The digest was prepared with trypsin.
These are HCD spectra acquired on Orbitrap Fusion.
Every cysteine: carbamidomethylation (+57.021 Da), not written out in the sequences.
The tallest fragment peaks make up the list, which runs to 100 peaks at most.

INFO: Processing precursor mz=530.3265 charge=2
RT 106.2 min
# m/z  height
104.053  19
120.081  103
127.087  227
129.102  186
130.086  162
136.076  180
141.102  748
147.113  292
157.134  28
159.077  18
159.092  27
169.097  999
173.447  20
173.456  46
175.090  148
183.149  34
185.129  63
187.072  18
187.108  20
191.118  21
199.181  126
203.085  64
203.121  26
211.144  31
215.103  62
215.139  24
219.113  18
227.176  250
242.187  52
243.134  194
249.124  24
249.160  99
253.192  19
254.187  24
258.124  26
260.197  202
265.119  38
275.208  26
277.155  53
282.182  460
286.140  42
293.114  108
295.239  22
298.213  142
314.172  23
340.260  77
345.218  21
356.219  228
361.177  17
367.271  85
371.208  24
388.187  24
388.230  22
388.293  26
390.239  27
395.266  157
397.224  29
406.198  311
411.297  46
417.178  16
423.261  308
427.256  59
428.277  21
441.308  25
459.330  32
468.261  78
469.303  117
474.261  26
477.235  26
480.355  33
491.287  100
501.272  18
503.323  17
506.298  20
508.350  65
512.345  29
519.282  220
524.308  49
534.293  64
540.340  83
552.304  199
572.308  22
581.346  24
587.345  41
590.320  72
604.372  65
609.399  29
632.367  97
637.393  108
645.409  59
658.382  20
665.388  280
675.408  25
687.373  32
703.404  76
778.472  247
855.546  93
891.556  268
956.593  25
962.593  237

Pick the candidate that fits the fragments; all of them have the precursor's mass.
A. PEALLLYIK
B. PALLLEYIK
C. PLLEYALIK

It is B, PALLLEYIK.

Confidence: very high
Fragment ions:
ion	m/z
y1-H2O	129.102
y1-NH3	130.086
imm(Y)	136.076
a2	141.102
y1	147.113
internal AL-CO	157.134
b2	169.097
internal AL	185.129
internal LL-CO	199.181
internal LE-CO	215.139
internal LL	227.176
y2-H2O	242.187
internal LE	243.134
internal YI-CO	249.160
a3	254.187
y2	260.197
internal EY-CO	265.119
internal YI	277.155
b3	282.182
internal EY	293.114
internal ALL	298.213
internal LLL	340.260
internal LLE	356.219
a4	367.271
internal LEY-H2O	388.187
b4	395.266
internal LEY	406.198
internal ALLL	411.297
y3	423.261
internal LLLE	469.303
a5	480.355
b5	508.350
internal LLEY	519.282
y4-H2O	534.293
y4	552.304
a6	609.399
b6	637.393
y5	665.388
y6	778.472
y7	891.556
y8	962.593